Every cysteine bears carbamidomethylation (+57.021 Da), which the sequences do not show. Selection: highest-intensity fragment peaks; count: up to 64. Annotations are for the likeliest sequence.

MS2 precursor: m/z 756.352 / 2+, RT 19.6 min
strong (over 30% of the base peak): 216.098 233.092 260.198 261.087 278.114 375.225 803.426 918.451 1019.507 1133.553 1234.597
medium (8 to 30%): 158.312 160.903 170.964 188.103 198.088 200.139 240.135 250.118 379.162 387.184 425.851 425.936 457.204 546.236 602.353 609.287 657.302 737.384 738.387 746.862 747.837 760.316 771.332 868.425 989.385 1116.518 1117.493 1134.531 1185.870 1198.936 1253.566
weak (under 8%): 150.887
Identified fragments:
- 260.198: y2
- 375.225: y3
- 602.353: y5
- 803.426: y7
- 918.451: y8
- 1019.507: y9
- 1133.553: y10
- 1234.597: y11
- 278.114: b2
- 379.162: b3
- 1116.518: y10-NH3
- 609.287: y11-NH3 2+
- 261.087: b2-NH3
- 250.118: a2
- 747.837: prec-NH3 2+
- 188.103: internal-NT-CO
- 198.088: internal-NT-H2O
- 216.098: internal-NT
- 457.204: internal-NNID
Candidate sequences: {"YNTNTDSNNIDIK": "near certain"}
Theoretical neutral mass: 1510.6900 Da | Neutral mass: 1510.689 Da | Order not shown by the fragments: Y1-N2, S7-N8, N9-I10, I12-K13

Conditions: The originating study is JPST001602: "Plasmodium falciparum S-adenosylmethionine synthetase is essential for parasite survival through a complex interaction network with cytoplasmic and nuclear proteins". Conditions of this sample: organism: Plasmodium falciparum; strain: NF54; extract: streptavidin pull-down of biotinylated proteins; method: nanoLC-MS/MS Orbitrap Exploris 480 DDA positive mode. Cleaved with trypsin. Fragmentation: HCD.